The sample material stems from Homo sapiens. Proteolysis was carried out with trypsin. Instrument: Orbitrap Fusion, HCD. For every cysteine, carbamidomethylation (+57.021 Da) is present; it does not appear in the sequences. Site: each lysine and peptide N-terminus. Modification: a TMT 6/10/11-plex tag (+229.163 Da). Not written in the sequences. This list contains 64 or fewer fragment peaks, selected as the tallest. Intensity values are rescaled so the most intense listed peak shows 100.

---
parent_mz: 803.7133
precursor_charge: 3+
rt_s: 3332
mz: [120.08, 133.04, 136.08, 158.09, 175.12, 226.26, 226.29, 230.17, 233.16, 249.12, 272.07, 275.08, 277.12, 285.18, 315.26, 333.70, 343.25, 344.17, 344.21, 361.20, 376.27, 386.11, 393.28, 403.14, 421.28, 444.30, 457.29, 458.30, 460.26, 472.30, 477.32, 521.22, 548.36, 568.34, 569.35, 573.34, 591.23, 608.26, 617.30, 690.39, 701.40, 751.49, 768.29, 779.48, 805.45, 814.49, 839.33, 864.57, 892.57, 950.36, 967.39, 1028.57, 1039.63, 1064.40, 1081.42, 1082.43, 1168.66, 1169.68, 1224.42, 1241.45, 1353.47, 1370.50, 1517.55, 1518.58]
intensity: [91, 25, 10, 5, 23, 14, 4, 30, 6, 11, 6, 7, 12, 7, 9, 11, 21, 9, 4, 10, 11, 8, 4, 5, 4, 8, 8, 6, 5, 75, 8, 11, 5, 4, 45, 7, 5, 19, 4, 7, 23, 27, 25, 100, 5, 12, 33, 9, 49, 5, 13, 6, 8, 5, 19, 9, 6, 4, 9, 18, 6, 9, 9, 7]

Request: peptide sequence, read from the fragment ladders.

Precursor m/z = 803.7133, charge = 3+, neutral mass = 2408.118 Da.

y series, reading in from the C-terminus, initial value water plus a proton (19.018):
y1 175.12: +156.10 = R
y2 361.20: +186.08 = W
y3 521.22: +160.02 = C(+57.02)
y4 608.26: +87.04 = S
y5 768.29: +160.03 = C(+57.02)
y6 839.33: +71.04 = A
y7 967.39: +128.06 = Q
y8 1081.42: +114.03 = N
y9 1241.45: +160.03 = C(+57.02)
y10 1370.50: +129.05 = E
Final y -> MH+: 1038.63 = unidentified residues

From the N-terminus, the b series, with one proton (1.007) as its origin:
b1 343.25: +342.24 = L/I with the terminal +229.16
b2 472.30: +129.05 = E
b3 569.35: +97.05 = P
b5 779.48: +210.13 = maybe L/I + P; order not shown
b6 892.57: +113.09 = L/I
b7 1039.63: +147.06 = F
b8 1168.66: +129.03 = E

Putting the steps together: LEP<gap 210.13>LFECNQACSCWR. This is not a full sequence. Leu and Ile weigh the same, so both are written L.

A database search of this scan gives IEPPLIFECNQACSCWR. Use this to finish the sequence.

PL accounts for the 210.13 gap (calc. 210.137).
Calculated mass 2408.128 Da; observed 2408.118 Da.

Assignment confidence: 0.99
What each peak is: 175.12 = y1 | 361.20 = y2 | 521.22 = y3 | 608.26 = y4 | 768.29 = y5 | 839.33 = y6 | 967.39 = y7 | 1081.42 = y8 | 1241.45 = y9 | 1370.50 = y10 | 1517.55 = y11 | 343.25 = b1 | 472.30 = b2 | 569.35 = b3 | 779.48 = b5 | 892.57 = b6 | 1039.63 = b7 | 1168.66 = b8 | 158.09 = y1-17 | 344.17 = y2-17 | 591.23 = y4-17 | 950.36 = y7-17 | 1064.40 = y8-17 | 1224.42 = y9-17 | 1353.47 = y10-17 | 315.26 = a1 | 444.30 = a2 | 751.49 = a5 | 864.57 = a6 | 249.12 = internal FE-28 | 275.08 = internal CN | 277.12 = internal FE | 403.14 = internal CNQ | 421.28 = internal PPLI | 568.34 = internal PPLIF | 120.08 = immonium F | 133.04 = immonium C(cam) | 230.17 = intact tag